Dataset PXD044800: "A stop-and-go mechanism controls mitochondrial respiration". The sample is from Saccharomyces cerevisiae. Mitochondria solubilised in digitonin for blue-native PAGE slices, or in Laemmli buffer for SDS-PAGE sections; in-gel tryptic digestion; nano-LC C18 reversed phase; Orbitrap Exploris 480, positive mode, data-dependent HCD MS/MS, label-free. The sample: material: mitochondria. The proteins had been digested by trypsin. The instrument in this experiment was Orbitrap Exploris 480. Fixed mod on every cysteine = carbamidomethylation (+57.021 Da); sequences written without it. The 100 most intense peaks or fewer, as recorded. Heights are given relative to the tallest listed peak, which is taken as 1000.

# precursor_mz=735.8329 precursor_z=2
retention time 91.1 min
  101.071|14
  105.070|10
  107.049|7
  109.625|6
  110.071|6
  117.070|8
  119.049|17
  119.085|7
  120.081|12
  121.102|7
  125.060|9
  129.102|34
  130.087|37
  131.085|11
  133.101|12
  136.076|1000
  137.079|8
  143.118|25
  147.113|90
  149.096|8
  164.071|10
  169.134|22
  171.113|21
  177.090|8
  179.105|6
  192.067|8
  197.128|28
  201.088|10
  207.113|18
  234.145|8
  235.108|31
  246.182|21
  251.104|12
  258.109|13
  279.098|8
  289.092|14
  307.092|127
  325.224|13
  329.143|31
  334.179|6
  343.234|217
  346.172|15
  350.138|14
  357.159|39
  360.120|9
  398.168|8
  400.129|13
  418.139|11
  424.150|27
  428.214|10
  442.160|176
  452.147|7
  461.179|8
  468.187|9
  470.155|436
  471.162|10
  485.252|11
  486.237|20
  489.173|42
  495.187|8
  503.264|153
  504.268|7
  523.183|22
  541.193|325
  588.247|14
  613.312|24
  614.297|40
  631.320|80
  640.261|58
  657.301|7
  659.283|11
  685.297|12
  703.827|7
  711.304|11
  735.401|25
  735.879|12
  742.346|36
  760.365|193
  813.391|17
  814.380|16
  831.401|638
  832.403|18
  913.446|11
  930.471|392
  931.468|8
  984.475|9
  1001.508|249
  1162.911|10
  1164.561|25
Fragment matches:
* 147.113 = y(1)
* 246.182 = y(2)
* 343.234 = y(3)
* 503.264 = y(4)
* 631.320 = y(5)
* 760.365 = y(6)
* 831.401 = y(7)
* 930.471 = y(8)
* 1001.508 = y(9)
* 1164.561 = y(10)
* 192.067 = b(1)
* 307.092 = b(2)
* 470.155 = b(3)
* 541.193 = b(4)
* 640.261 = b(5)
* 711.304 = b(6)
* 129.102 = y(1)-H2O
* 130.087 = y(1)-NH3
* 325.224 = y(3)-H2O
* 485.252 = y(4)-H2O
* 486.237 = y(4)-NH3
* 614.297 = y(5)-NH3
* 813.391 = y(7)-H2O
* 814.380 = y(7)-NH3
* 913.446 = y(8)-NH3
* 984.475 = y(9)-NH3
* 452.147 = b(3)-H2O
* 523.183 = b(4)-H2O
* 164.071 = a(1)
* 279.098 = a(2)
* 442.160 = a(3)
* 143.118 = int(AV-CO)
* 169.134 = int(PV-CO)
* 171.113 = int(AV)
* 197.128 = int(PV)
* 201.088 = int(AE)
* 207.113 = int(YA-CO)
* 235.108 = int(YA)
* 258.109 = int(EQ)
* 329.143 = int(AEQ)
* 350.138 = int(DYA)
* 357.159 = int(CPV)
* 400.129 = int(EQC-H2O)
* 418.139 = int(EQC)
* 428.214 = int(VAEQ)
* 489.173 = int(AEQC)
* 101.071 = Q immonium
* 136.076 = Y immonium
* 137.079 = Y immonium isotope
* 471.162 = b(3) isotope
* 504.268 = y(4) isotope
* 832.403 = y(7) isotope
* 931.468 = y(8) isotope
Match: (fo)-YDYAVAEQCPVK
Certainty: 90%
Formula: C65H95N15O22S
Protein: Cytochrome b-c1 complex subunit 2, mitochondrial (QCR2, P07257)
Taxon: Saccharomyces cerevisiae
Measured neutral mass: 1469.651 Da
Residues whose order the peaks leave open: none